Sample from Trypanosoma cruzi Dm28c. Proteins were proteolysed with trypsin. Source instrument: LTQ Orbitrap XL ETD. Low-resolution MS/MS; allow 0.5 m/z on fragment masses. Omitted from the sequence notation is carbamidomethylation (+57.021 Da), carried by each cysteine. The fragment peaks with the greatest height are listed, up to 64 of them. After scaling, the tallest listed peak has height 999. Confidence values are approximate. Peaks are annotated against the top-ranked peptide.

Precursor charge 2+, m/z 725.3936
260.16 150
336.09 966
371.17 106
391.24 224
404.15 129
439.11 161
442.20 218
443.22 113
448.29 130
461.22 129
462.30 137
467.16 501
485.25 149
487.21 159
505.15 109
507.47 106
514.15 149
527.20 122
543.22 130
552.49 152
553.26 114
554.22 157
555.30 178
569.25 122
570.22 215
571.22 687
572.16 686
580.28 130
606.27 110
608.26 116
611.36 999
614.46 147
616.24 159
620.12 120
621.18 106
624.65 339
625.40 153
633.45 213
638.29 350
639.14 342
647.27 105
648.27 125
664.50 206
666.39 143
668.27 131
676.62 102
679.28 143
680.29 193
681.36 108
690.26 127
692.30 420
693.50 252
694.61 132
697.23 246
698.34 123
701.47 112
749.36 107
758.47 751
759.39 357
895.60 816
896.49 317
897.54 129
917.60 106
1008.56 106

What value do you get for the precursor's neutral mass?
In daltons, 1448.773, from (m/z − 1.00728) × 2.

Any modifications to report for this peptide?
No.

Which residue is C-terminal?
The residue is arginine (R).

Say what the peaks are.
442.20 is b4 or y4, 448.29 is y9(2+), 555.30 is b5, 569.25 is y11(2+), 614.46 is y6, 633.45 is y12(2+), 638.29 is b13(2+), 692.30 is b6, 701.47 is y7, 749.36 is b7, 758.47 is y8, 759.39 is y8 isotope, 895.60 is y9, 896.49 is y9 isotope, 1008.56 is y10 or b10

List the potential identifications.
AIQELHGSTALGPR - 0.99

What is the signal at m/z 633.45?
For m/z 633.45, the assignment is y12(2+): the last 12 residues (QELHGSTALGPR), charge 2+.